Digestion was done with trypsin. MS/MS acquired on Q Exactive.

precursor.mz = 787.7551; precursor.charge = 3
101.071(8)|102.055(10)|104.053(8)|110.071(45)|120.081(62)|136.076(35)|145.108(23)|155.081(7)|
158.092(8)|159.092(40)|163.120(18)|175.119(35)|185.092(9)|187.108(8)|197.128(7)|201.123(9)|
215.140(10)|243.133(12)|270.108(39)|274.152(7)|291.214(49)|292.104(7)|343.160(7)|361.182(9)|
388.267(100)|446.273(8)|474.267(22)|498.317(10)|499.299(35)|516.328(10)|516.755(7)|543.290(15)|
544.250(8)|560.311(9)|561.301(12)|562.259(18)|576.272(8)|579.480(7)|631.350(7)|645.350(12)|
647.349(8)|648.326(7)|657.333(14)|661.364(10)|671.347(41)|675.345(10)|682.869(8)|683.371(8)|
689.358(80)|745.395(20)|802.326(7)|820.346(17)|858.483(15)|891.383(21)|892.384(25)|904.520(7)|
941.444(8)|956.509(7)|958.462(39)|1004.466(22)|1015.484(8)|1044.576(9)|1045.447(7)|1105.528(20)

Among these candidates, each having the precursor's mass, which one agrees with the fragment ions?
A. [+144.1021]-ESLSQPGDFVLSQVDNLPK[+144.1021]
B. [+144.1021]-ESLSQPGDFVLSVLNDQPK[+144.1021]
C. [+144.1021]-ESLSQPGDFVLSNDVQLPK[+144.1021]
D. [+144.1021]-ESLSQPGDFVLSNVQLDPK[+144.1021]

Answer: B
Matched b and y ions: 10 for A, 14 for B, 10 for C and 10 for D.

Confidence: high
Matched peaks: imm(Q) (101.071), imm(E) (102.055), imm(F) (120.081), cleaved tag (145.108), internal-PG (155.081), internal-SV (187.108), internal-SL (201.123), internal-PGD (270.108), b1 (274.152), y1 (291.214), internal-LND (343.160), b2 (361.182), y2 (388.267), a3 (446.273), b3 (474.267), y3-H2O (498.317), y3-NH3 (499.299), y3 (516.328), b4-H2O (543.290), b4 (561.301), y4 (631.350), a5 (661.364), b5-H2O (671.347), b5 (689.358), y5 (745.395), y6 (858.483), b8-NH3 (941.444), b8 (958.462), y8 (1044.576), b9 (1105.528)